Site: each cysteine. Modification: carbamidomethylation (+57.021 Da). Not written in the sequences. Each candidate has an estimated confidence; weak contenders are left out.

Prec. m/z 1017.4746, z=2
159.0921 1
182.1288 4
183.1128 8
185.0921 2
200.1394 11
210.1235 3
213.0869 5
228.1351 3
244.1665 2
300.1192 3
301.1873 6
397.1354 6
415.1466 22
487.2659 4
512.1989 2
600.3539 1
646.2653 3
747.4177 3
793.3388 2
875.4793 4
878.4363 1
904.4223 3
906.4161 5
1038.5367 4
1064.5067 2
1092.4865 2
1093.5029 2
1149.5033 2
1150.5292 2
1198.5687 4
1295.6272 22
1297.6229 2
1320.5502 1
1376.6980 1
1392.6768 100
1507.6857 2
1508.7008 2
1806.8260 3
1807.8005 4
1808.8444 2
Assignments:
244.1665 y2
301.1873 y3
487.2659 y4
600.3539 y5
747.4177 y6
875.4793 y7
1038.5367 y8
1198.5687 y9
1295.6272 y10
1392.6768 y11
1507.6857 y12
1806.8260 y15
228.1351 b2
210.1235 b2-H2O
200.1394 a2
185.0921 internal-PD-CO
213.0869 internal-PD
300.1192 internal-PDS
415.1466 internal-PDSD
512.1989 internal-PDSDP
646.2653 internal-PPCYQ
793.3388 internal-PPCYQF
159.0921 imm W
1508.7008 y12 isotope
Assignment: QVPDSDPPCYQFLWGPK
Confidence: 99%
Chemical formula: C94H132N22O27S
Mass error: -0.3 ppm
Share of listed intensity explained: 82%
Bond coverage: 12 of 16
Protein's organism: Mus musculus
Precursor neutral mass: 2032.935 Da

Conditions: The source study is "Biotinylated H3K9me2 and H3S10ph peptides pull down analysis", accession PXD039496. The sample under study is from Mus musculus. Conditions of this sample: strain: EGFP-SSC cell line; material: spermatogonial stem cell lysate; treatment: H3S10ph peptide bait; time: 48 h differentiation co-culture; extract: biotin-streptavidin peptide pull-down, on-bead digest. Cleavage enzyme: trypsin. Acquired on Orbitrap Fusion Lumos. Fragment peaks have been charge-reduced to 1+ wherever their charge could be determined.